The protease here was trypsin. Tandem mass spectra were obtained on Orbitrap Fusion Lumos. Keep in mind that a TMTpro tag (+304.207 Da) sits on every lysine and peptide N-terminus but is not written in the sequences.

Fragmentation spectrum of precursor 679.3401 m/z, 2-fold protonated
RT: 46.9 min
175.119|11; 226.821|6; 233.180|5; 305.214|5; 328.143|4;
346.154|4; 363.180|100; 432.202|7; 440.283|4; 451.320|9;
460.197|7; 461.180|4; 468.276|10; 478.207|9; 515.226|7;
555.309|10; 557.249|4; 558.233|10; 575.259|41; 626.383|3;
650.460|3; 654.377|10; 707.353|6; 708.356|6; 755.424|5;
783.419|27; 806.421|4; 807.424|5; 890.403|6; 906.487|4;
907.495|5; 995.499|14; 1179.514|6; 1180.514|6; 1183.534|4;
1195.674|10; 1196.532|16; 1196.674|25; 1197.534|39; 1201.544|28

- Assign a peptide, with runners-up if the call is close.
  YSVEPN[Deamidated]GMR (confident)

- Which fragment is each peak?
  175.119 → y1
305.214 → whole tag
346.154 → y3-NH3
363.180 → y3
440.283 → a1
460.197 → y4-H2O
461.180 → y4-NH3
468.276 → b1
478.207 → y4
555.309 → b2
558.233 → y5-NH3
575.259 → y5
626.383 → a3
654.377 → b3
755.424 → a4
783.419 → b4
890.403 → y8
995.499 → b6